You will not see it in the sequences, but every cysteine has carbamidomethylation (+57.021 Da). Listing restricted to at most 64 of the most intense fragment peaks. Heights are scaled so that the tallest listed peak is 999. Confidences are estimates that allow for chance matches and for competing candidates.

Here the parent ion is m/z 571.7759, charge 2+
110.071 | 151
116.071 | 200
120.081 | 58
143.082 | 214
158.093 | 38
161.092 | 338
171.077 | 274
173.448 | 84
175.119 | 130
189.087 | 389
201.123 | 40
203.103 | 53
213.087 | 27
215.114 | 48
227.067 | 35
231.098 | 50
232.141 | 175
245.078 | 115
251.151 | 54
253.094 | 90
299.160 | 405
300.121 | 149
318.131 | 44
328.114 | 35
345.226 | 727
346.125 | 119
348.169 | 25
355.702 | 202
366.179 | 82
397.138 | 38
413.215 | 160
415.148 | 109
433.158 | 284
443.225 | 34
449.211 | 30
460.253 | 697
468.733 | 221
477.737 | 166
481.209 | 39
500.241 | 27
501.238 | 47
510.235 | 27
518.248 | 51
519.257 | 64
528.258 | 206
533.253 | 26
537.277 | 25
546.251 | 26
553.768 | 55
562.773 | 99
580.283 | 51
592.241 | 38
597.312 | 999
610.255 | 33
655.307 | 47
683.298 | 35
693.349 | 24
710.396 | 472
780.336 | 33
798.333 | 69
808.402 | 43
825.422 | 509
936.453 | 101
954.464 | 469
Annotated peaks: 175.119 -> y1 +R, 232.141 -> y2 +G, 345.226 -> y3 +L, 460.253 -> y4 +D, 597.312 -> y5 +H, 299.160 -> y5^2, 710.396 -> y6 +L, 355.702 -> y6^2, 825.422 -> y7 +D, 413.215 -> y7^2, 954.464 -> y8 +E, 477.737 -> y8^2, 528.258 -> y9^2 +T, 189.087 -> b2 +ST, 318.131 -> b3 +E, 433.158 -> b4 +D, 683.298 -> b6 +LH, 798.333 -> b7 +D, 158.093 -> y1-NH3, 215.114 -> y2-NH3, 443.225 -> y4-NH3, 580.283 -> y5-NH3, 808.402 -> y7-NH3, 936.453 -> y8-H2O, 468.733 -> y8-H2O^2, 519.257 -> y9-H2O^2, 171.077 -> b2-H2O, 300.121 -> b3-H2O, 415.148 -> b4-H2O, 161.092 -> a2, 655.307 -> a6, 562.773 -> p-H2O^2, 203.103 -> internal TE-CO, 213.087 -> internal TE-H2O, 227.067 -> internal ED-H2O, 231.098 -> internal TE, 245.078 -> internal ED, 251.151 -> internal LH, 253.094 -> internal HD, 328.114 -> internal TED-H2O, 346.125 -> internal TED, 366.179 -> internal DLH, 481.209 -> internal DLHD, 110.071 -> imm(H)
First choice: STEDLHDLGR
Confidence in the match: 0.99
Modified residues: none
Elemental formula: C46H75N15O19
Monoisotopic mass: 1141.5364 Da
Error: +0.8 ppm
Intensity explained: 89%
Bonds covered: 9 of 9
From protein: N-acetyl sugar amidotransferase (HMPREF0397_1941, D5RFF6)
Species: Fusobacterium nucleatum
Neutral mass: 1141.537 Da
Order not fixed by the main ion series: none

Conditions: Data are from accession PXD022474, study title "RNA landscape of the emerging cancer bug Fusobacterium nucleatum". Origin (species): Fusobacterium nucleatum subsp. nucleatum ATCC 23726. Proteins alkylated, acetone precipitated and trypsin digested; peptides desalted and analysed by nano LC-MS/MS on an Orbitrap Fusion with PicoView ion source. The sample: strain: ATCC 23726. The proteins were cleaved with trypsin. Fragment spectra were generated by HCD and measured on Orbitrap Fusion.